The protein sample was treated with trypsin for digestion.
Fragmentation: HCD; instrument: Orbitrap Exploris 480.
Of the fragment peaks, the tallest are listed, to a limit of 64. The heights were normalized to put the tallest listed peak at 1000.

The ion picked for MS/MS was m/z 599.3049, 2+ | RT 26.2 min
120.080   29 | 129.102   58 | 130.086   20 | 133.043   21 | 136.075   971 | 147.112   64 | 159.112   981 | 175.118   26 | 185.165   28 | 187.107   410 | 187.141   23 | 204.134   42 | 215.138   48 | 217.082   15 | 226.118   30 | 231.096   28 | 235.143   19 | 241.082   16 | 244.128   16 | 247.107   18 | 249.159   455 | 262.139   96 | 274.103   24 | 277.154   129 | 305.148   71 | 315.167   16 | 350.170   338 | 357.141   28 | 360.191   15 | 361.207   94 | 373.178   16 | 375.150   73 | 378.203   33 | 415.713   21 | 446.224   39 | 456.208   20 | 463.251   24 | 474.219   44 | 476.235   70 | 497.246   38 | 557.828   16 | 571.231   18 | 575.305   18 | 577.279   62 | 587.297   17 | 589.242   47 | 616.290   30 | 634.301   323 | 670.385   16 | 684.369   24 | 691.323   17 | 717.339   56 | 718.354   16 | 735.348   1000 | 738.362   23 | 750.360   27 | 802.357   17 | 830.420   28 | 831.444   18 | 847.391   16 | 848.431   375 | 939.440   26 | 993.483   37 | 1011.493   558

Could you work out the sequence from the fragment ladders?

The precursor is at m/z 599.3049, its charge is 2+, and its neutral mass is 1196.595 Da.

Starting from water plus a proton (19.018), the y series reads from the C-terminus:
y1 147.112: +128.094 = K
y2 262.139: +115.027 = D
y3 361.207: +99.068 = V
y4 476.235: +115.028 = D
y5 577.279: +101.044 = T
y6 634.301: +57.022 = G
y7 735.348: +101.047 = T
y8 848.431: +113.083 = L/I
y9 1011.493: +163.062 = Y
Whole peptide (MH+) minus the last y ion: 186.11 = possibly S + V

From the N-terminus, the b series, with one proton (1.007) as its origin:
b2 187.107: +186.100 = possibly S + V
b3 350.170: +163.063 = Y
b4 463.251: +113.081 = L/I

These steps get as far as {186.100}YLTGTDVDK, leaving the gaps open. I and L are not distinguished.

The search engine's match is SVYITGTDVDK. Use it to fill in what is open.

186.100 Da is SV, whose residues add up to 186.100.
Whole peptide: calculated 1196.592 Da, measured 1196.595.

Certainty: 0.99
Assigned peaks: 147.112 (y(1)+), 262.139 (y(2)+), 361.207 (y(3)+), 476.235 (y(4)+), 577.279 (y(5)+), 634.301 (y(6)+), 735.348 (y(7)+), 848.431 (y(8)+), 1011.493 (y(9)+), 187.107 (b(2)+), 350.170 (b(3)+), 463.251 (b(4)+), 129.102 (y(1)-H2O+), 130.086 (y(1)-NH3+), 244.128 (y(2)-H2O+), 616.290 (y(6)-H2O+), 717.339 (y(7)-H2O+), 830.420 (y(8)-H2O+), 415.713 (y(8)-H2O++), 993.483 (y(9)-H2O+), 497.246 (y(9)-H2O++), 159.112 (a(2)+), 187.141 (IT-CO internal), 215.138 (IT internal), 217.082 (TD internal), 249.159 (YI-CO internal), 274.103 (GTD internal), 277.154 (YI internal), 360.191 (YIT-H2O internal), 375.150 (TGTD internal), 378.203 (YIT internal), 136.075 (immonium Y)